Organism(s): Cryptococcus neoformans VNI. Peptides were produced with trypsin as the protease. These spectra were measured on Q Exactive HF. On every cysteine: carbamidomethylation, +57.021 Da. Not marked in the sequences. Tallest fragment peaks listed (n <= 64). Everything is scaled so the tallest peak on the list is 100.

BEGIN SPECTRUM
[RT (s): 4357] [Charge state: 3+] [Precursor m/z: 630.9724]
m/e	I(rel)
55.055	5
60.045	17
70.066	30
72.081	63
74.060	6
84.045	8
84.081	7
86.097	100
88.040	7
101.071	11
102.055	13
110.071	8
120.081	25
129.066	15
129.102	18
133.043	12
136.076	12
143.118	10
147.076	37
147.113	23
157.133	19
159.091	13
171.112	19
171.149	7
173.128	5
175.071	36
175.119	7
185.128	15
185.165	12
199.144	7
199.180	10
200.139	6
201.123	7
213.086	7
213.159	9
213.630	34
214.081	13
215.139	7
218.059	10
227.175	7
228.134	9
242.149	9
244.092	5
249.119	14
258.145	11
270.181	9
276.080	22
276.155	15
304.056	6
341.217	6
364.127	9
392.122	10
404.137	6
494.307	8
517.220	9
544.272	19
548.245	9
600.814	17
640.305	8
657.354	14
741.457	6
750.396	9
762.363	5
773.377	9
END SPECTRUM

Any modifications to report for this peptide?
No.

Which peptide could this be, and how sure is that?
SSGCWLIGGSIPERDEK - 99%

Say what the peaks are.
a1 = 60.045 | Imm-P = 70.066 | y1++ = 74.060 | Imm-E-H2O = 84.045 | Imm-K-NH3 = 84.081 | Imm-L/I = 86.097 | Imm-D = 88.040 | Imm-E = 102.055 | y1-H2O = 129.102 | Imm-C(cam) = 133.043 | int IG-CO = 143.118 | a2 = 147.076 | y1 = 147.113 | Imm-W = 159.091 | int IG = 171.112 | int SI-CO = 173.128 | b2 = 175.071 | int LI-CO = 199.180 | int SI = 201.123 | b3-H2O = 214.081 | int GC = 218.059 | int LI = 227.175 | int IGG = 228.134 | y2-H2O = 258.145 | y2 = 276.155 | int LIGG = 341.217 | a4 = 364.127 | b4 = 392.122 | int GCW = 404.137 | int GCWL = 517.220 | y10++ = 544.272 | y11++ = 600.814 | y12++ = 657.354 | y13++ = 750.396 | y6 = 773.377

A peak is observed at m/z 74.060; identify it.
m/z 74.060 is y1++: the last residue (K), charge 2+.

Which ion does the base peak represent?
Peak at m/z 86.097, assigned Imm-L/I: the immonium ion of leucine or isoleucine.

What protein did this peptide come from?
Hydrolase (CNAG_02920, J9VH88), residues 107 to 123.